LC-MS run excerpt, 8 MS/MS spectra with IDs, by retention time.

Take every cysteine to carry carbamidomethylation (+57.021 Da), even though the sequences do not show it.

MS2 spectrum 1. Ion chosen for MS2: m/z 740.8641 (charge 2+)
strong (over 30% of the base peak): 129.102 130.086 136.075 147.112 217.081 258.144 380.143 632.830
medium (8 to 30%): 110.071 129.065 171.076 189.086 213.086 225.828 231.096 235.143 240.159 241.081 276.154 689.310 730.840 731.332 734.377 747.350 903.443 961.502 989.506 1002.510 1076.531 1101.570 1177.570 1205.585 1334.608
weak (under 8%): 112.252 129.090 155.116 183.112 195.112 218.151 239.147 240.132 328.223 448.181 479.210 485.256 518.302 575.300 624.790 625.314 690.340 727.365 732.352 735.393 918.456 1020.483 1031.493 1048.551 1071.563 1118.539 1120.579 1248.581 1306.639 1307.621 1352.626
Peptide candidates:
1. TDYVVRPSTGEEK (99%)
Mass error: -4.7 ppm; Organism: Homo sapiens
Annotated peaks: y1-H2O 129.102, y1-NH3 130.086, immonium Y 136.075, y1 147.112, a2 189.086, b2 217.081, y2-H2O 258.144, y2 276.154, b3 380.143, b4 479.210, int. YVVR 518.302, y11^2 632.830, y12^2 690.340, precursor-NH3^2 732.352, b6 734.377, y7 747.350, y8 903.443, b8 918.456, y9 1002.510, b10 1076.531, y10 1101.570, a11 1177.570, b11 1205.585, b12 1334.608

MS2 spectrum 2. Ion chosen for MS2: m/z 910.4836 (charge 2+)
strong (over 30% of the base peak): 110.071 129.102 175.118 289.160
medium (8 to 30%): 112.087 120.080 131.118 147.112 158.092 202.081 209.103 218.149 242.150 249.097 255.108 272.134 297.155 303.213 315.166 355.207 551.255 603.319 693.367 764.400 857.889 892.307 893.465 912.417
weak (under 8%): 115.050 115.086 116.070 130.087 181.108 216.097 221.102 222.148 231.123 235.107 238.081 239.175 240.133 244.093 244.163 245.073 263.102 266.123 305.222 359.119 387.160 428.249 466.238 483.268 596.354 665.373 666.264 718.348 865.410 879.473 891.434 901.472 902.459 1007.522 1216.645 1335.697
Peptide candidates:
1. LQSGVNTLQGFKEDKR (90%)
Mass error: -3.4 ppm; Organism: Homo sapiens
Annotated peaks: immonium R-NH3 112.087, immonium F 120.080, y1-NH3 158.092, y1 175.118, b2 242.150, y2 303.213, y7 879.473, precursor-H2O^2 901.472, y8 1007.522, y11 1335.697

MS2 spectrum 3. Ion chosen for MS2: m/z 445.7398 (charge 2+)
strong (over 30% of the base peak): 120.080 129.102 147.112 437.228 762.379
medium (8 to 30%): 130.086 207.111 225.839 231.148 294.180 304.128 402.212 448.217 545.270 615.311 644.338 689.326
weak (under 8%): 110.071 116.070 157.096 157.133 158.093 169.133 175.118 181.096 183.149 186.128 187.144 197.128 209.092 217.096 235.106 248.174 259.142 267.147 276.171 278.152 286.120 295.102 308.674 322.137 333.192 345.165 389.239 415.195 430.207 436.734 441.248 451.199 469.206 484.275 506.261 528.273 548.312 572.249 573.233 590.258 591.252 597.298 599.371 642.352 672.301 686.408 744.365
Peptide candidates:
1. KFSSFFK (99%)
Mass error: -5.3 ppm
Annotated peaks: immonium F 120.080, y1-H2O 129.102, y1-NH3 130.086, y1 147.112, int. FS-CO 207.111, int. FS-H2O 217.096, int. FS 235.106, a2 248.174, b2-NH3 259.142, b2 276.171, y2 294.180, int. FSS-H2O 304.128, int. FSS 322.137, precursor-H2O^2 436.734, precursor-NH3^2 437.228, y3 441.248, int. FSSF 469.206, b5 597.298, y5 615.311, b6 744.365, y6 762.379

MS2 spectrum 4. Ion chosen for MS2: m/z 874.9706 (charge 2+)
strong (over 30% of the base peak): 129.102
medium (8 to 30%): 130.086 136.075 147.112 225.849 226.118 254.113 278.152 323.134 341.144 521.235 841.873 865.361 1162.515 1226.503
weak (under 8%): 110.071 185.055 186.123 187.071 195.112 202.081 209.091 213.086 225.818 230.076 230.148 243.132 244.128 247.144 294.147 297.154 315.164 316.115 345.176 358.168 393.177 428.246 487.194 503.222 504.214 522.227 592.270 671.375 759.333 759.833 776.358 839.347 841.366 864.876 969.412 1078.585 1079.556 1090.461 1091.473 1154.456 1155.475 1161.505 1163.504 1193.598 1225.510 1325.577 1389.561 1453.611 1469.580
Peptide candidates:
1. GKELKDPDQLYTTLK (90%)
Mass error: -5.1 ppm; Organism: Homo sapiens
Annotated peaks: y1-H2O 129.102, y1-NH3 130.086, immonium Y 136.075, y1 147.112, b2 186.123, b3-H2O 297.154, b3 315.164, b4 428.246, b6 671.375, y9 1078.585, y10 1193.598

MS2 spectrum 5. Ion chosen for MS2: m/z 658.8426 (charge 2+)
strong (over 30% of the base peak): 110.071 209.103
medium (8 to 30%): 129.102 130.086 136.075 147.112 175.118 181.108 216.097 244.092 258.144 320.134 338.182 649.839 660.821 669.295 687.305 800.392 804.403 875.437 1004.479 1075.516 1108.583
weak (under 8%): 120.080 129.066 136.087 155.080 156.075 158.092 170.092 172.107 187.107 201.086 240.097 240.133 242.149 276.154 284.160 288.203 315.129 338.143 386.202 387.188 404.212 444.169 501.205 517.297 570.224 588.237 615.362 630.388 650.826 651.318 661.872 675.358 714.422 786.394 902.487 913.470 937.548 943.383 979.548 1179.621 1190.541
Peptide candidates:
1. HAEYSVILQEK (99%)
Mass error: -5.0 ppm; Organism: Homo sapiens
Annotated peaks: immonium H 110.071, y1-H2O 129.102, y1-NH3 130.086, immonium Y 136.075, y1 147.112, a2 181.108, int. SV 187.107, int. AE 201.086, b2 209.103, int. LQ 242.149, y2-H2O 258.144, y2 276.154, b3-H2O 320.134, b3 338.143, y3-H2O 386.202, y3-NH3 387.188, y3 404.212, b4 501.205, y4 517.297, b5-H2O 570.224, b5 588.237, y5 630.388, precursor-H2O^2 649.839, b6-H2O 669.295, b6 687.305, b7 800.392, b8 913.470, y8 979.548, y9 1108.583, y10 1179.621

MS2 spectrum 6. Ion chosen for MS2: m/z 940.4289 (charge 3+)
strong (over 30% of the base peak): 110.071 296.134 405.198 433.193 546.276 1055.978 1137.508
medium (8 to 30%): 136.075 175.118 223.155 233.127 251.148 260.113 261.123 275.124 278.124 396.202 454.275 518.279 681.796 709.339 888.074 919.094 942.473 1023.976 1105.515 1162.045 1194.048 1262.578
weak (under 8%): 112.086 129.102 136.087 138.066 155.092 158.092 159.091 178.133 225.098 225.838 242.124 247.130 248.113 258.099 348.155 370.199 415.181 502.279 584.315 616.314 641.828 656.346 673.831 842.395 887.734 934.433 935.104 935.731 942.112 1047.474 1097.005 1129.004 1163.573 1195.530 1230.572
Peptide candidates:
1. ASHHIYPYSSSQDDEEWLRPVM(ox)R (85%)
Mass error: -4.3 ppm; Organism: Homo sapiens
Annotated peaks: immonium H 110.071, immonium R-NH3 112.086, immonium Y 136.075, y1-NH3 158.092, immonium W 159.091, y1 175.118, int. HI-CO 223.155, int. SH 225.098, int. YP-CO 233.127, int. HH-CO 247.130, int. HI 251.148, int. YP 261.123, int. HH 275.124, b3-H2O 278.124, b3 296.134, int. PYS 348.155, a4 405.198, b4-H2O 415.181, b4 433.193, y4-CH4SO 454.275, y4 518.279, b5 546.276, y9-CH4SO^2 584.315, y9^2 616.314, y10-CH4SO^2 641.828, y10^2 673.831, b6 709.339, precursor-CH4SO^3 919.094, precursor-H2O^3 934.433, y17-CH4SO^2 1023.976, y17^2 1055.978, y18-CH4SO^2 1105.515, y18^2 1137.508, y19-CH4SO^2 1162.045, y19^2 1194.048, y20-CH4SO^2 1230.572, y20^2 1262.578

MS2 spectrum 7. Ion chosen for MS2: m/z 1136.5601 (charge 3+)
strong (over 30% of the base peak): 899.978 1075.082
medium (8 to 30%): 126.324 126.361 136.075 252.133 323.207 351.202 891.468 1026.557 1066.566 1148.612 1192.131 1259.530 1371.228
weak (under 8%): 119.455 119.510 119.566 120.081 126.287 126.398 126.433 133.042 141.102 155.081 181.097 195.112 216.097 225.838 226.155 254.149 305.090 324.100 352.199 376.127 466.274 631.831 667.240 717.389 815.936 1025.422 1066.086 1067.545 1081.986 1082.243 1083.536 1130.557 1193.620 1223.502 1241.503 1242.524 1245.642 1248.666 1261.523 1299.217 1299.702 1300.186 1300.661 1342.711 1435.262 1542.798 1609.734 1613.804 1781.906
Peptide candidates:
1. YCSGAQGSTLSFPPGVPAPTAVSQRPSPSGPPPR (90%)
Mass error: -4.2 ppm; Organism: Homo sapiens
Annotated peaks: immonium F 120.081, immonium C(cam) 133.042, immonium Y 136.075, int. PG 155.081, int. PP 195.112, int. SQ 216.097, int. PPG 252.133, int. PGV 254.149, int. CSG 305.090, b2 324.100, int. PPGV 351.202, y3-NH3 352.199, int. CSGA 376.127, y4 466.274, y12^2 631.831, b6 667.240, y16^2 815.936, y9 891.468, y18^2 899.978, b10 1025.422, y21^2 1026.557, y22-H2O^2 1066.086, y22-NH3^2 1066.566, y22^2 1075.082, precursor-H2O^3 1130.557, y23^2 1148.612, y24^2 1192.131, b12-H2O 1241.503, b12-NH3 1242.524, y12-NH3 1245.642, y25^2 1248.666, b12 1259.530, y26^2 1299.217, y27^2 1342.711, y28^2 1371.228, y29^2 1435.262, y32^2 1542.798, b16 1609.734, y33-H2O^2 1613.804, y18-NH3 1781.906

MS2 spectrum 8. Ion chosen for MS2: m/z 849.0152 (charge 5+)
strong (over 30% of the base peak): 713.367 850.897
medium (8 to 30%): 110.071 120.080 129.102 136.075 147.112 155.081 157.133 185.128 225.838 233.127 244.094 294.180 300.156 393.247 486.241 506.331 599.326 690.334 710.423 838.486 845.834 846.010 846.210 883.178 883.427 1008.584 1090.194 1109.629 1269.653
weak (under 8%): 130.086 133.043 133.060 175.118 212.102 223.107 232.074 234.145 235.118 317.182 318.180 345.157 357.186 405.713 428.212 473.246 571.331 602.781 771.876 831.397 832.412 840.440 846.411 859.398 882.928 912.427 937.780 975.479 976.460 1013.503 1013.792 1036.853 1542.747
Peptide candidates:
1. RNGTGINPYCALIEEAYGLDKIEFLQSHENQEIYQK (90%)
Mass error: -3.3 ppm; Organism: Homo sapiens
Annotated peaks: immonium H 110.071, immonium F 120.080, y1-H2O 129.102, y1-NH3 130.086, immonium C(cam) 133.043, immonium Y 136.075, y1 147.112, int. CAL 345.157, b7^2 357.186, b8^2 405.713, b5 486.241, a6 571.331, b6 599.326, b11^2 602.781, b7 713.367, b14-NH3^2 771.876, y13^2 832.412, y23^3 937.780, y24^3 975.479, y26^3 1036.853, y27^3 1090.194, b14-NH3 1542.747

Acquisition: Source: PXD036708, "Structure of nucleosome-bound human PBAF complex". The sample comes from Homo sapiens. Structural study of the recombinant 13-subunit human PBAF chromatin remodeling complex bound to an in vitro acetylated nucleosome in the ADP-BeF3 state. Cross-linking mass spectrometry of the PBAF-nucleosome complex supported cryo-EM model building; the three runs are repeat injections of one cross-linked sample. Sample details: strain: Expi293F; material: purified recombinant PBAF complex bound to acetylated nucleosome; treatment: DSS cross-linking with ADP-BeF3. Cleaved with trypsin. Mass spectrometer: Q Exactive. Fragmentation method: HCD.